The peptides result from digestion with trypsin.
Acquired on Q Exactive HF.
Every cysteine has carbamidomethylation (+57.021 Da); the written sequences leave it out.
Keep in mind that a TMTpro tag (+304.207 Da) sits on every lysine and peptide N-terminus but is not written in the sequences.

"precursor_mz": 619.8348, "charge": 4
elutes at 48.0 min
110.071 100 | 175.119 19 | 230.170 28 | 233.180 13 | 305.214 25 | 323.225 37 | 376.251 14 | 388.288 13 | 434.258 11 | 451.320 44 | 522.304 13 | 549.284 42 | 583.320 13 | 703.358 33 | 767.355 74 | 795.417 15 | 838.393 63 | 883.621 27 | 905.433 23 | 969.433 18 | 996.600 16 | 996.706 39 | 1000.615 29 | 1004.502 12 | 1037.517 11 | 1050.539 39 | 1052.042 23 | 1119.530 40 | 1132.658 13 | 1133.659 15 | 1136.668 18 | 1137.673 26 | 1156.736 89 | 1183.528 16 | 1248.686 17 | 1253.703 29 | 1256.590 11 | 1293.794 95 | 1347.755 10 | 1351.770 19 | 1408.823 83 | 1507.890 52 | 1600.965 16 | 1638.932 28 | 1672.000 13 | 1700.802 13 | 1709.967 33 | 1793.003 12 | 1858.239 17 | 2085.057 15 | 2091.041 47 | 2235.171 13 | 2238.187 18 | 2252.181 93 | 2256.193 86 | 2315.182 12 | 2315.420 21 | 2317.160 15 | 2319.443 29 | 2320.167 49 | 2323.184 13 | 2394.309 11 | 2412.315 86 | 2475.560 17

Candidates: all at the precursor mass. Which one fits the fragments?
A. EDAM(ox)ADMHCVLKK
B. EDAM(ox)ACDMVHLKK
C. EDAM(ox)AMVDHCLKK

C (EDAM(ox)AMVDHCLKK). Matched b and y ions: 9 for A, 9 for B and 15 for C.

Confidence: 99%
Peak annotations: 110.071: imm. H; 305.214: intact tag; 434.258: b_1; 451.320: y_1; 549.284: b_2; 703.358: b_4-CH4SO; 767.355: b_4; 838.393: b_5; 883.621: y_2; 905.433: b_6-CH4SO; 969.433: b_6; 996.706: y_3; 1004.502: b_12-H2O 2+; 1119.530: b_8-CH4SO; 1156.736: y_4; 1183.528: b_8; 1256.590: b_9-CH4SO; 1293.794: y_5; 1408.823: y_6; 1507.890: y_7; 1638.932: y_8; 1709.967: y_9; 1793.003: y_10-CH4SO